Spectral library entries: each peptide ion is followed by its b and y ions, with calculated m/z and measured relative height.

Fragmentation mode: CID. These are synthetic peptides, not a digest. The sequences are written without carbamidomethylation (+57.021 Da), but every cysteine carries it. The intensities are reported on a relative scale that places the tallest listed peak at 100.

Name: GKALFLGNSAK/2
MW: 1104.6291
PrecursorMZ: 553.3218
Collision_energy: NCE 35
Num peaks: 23
186.124 19 b2
218.150 2 y2
257.161 8 b3
305.182 4 y3
315.702 1 b6++
370.245 26 b4
401.235 1 b8++
419.225 7 y4
444.751 1 b9++
460.764 3 y9++
476.246 55 y5
480.269 2 b10++
517.313 28 b5
524.811 14 y10++
589.330 56 y6
630.397 33 b6
687.419 6 b7
736.399 100 y7
801.462 3 b8
849.483 54 y8
888.494 4 b9
920.520 94 y9
959.531 14 b10

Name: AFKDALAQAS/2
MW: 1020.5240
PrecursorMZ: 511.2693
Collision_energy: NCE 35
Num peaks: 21
177.087 10 y2
219.113 7 b2
305.146 16 y3
323.682 2 b6++
347.208 10 b3
359.200 4 b7++
376.183 29 y4
402.217 6 y8++
423.229 29 b8++
458.748 100 b9++
462.235 12 b4
475.751 6 y9++
489.267 26 y5
533.272 15 b5
560.304 4 y6
646.356 63 b6
675.331 10 y7
717.393 47 b7
803.426 26 y8
845.452 50 b8
916.489 5 b9

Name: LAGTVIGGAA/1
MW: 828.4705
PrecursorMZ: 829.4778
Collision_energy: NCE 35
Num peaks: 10
388.219 29 y5
442.266 24 b5
487.287 9 y6
555.350 44 b6
588.335 6 y7
612.372 18 b7
645.357 24 y8
669.393 24 b8
716.394 21 y9
740.430 100 b9

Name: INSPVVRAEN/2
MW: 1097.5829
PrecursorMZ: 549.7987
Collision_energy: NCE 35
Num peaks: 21
228.134 35 b2
315.166 43 b3
333.140 5 y3
344.193 2 y6++
392.719 20 y7++
412.219 5 b4
419.251 10 b8++
436.235 50 y8++
483.772 60 b9++
489.242 40 y4
493.257 55 y9++
511.287 20 b5
588.310 15 y5
610.356 15 b6
687.378 8 y6
766.457 15 b7
784.431 100 y7
837.494 12 b8
871.463 73 y8
966.537 25 b9
985.506 5 y9

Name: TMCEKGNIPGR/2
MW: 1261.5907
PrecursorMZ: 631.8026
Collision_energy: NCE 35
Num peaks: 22
232.140 2 y2
233.095 3 b2
329.193 52 y3
371.222 3 y7++
393.126 6 b3
411.168 1 b7++
442.277 9 y4
515.759 79 y9++
522.169 8 b4
544.747 4 b10++
556.320 9 y5
581.279 11 y10++
613.342 100 y6
650.264 4 b5
707.285 5 b6
741.437 30 y7
821.328 8 b7
870.479 21 y8
934.412 35 b8
1030.510 22 y9
1031.465 6 b9
1088.486 3 b10

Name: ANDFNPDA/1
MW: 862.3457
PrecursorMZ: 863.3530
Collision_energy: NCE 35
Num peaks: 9
301.114 6 b3
302.135 10 y3
416.178 12 y4
448.183 8 b4
562.226 100 b5
563.246 7 y5
659.278 5 b6
678.273 4 y6
774.305 25 b7

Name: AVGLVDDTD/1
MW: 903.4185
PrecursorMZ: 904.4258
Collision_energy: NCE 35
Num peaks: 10
341.218 20 b4
440.287 30 b5
465.146 3 y4
555.314 25 b6
564.215 23 y5
670.341 54 b7
677.299 5 y6
734.320 54 y7
771.388 100 b8
833.389 7 y8

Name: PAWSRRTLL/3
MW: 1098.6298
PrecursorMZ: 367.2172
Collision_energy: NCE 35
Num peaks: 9
132.102 22 y1
169.097 3 b2
329.722 41 y5++
346.234 11 y3
355.176 19 b3
428.233 5 b7++
466.277 49 y7++
484.775 100 b8++
502.335 76 y4

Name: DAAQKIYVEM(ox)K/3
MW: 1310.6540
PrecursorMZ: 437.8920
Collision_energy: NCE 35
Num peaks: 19
187.071 19 b2
258.108 5 b3
261.633 4 y4++
294.148 6 y2
314.177 6 b6++
343.165 16 y5++
386.167 6 b4
395.708 10 b7++
399.707 7 y6++
423.191 10 y3
463.754 8 y7++
514.262 6 b5
522.259 21 y4
527.784 28 y8++
563.302 100 y9++
598.821 1 y10++
627.346 10 b6
685.323 20 y5
790.409 2 b7

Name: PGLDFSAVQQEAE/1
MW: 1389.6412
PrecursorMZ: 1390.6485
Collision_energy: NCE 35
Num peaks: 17
476.199 2 y4
530.261 15 b5
604.257 6 y5
617.293 7 b6
688.330 17 b7
703.326 3 y6
774.363 4 y7
787.398 58 b8
861.395 18 y8
915.457 40 b9
1008.463 26 y9
1043.516 43 b10
1123.490 3 y10
1172.558 80 b11
1236.574 4 y11
1243.595 100 b12
1293.596 3 y12